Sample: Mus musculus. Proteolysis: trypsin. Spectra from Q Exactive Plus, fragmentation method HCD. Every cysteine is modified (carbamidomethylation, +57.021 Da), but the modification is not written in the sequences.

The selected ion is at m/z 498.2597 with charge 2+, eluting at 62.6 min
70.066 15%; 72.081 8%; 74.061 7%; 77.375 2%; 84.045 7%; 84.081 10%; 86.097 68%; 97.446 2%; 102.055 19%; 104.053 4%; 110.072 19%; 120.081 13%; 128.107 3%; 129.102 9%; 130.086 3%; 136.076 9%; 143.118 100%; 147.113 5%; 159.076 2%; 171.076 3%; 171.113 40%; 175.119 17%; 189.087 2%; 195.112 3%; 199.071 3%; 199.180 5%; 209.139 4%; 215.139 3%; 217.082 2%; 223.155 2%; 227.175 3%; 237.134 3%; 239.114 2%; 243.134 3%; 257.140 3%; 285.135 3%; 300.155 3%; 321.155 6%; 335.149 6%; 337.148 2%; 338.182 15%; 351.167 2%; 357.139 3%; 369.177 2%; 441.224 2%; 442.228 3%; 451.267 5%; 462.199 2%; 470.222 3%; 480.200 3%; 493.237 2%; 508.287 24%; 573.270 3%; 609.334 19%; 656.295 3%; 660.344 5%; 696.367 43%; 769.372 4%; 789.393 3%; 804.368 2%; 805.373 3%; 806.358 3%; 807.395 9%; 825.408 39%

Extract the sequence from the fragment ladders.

With m/z 498.2597 and charge 2+, the precursor has a neutral mass of 994.505 Da.

Series: y; read from: C-terminus; start: water plus a proton (19.018):
y1 175.119: +156.101 = R
y2 338.182: +163.063 = Y
y3 451.267: +113.085 = L/I
y4 508.287: +57.020 = G
y5 609.334: +101.047 = T
y6 696.367: +87.033 = S
y7 825.408: +129.041 = E
What remains between the final y ion and the whole peptide (MH+)? 170.10 = a gap, perhaps A + V, or G + L/I

b ladder from the N-terminus, baseline proton = 1.007:
b2 171.113: +170.106 = a gap, perhaps A + V, or G + L/I
b3 300.155: +129.042 = E

So far the sequence reads [170.106 Da]ESTGLYR, with masses in place of the unread parts. Each L may be isoleucine.

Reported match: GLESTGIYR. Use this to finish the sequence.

GL accounts for the 170.106 gap (calc. 170.106).
Total: 994.508 Da calculated, 994.505 Da from the precursor.

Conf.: 0.99
Annotated peaks:
- 143.118: a2
- 86.097: Imm-L/I
- 696.367: y6
- 171.113: b2
- 825.408: y7
- 508.287: y4
- 102.055: Imm-E
- 609.334: y5
- 175.119: y1
- 338.182: y2
- 136.076: Imm-Y
- 807.395: y7-H2O
- 84.045: Imm-E-H2O
- 74.061: Imm-T
- 321.155: y2-NH3
- 451.267: y3
- 470.222: b5-H2O
- 300.155: b3
- 243.134: int. LE
- 199.071: int. ES-H2O
- 215.139: int. LE-CO
- 171.076: int. ST-H2O
- 369.177: b4-H2O
- 217.082: int. ES
- 159.076: int. TG
- 189.087: int. ST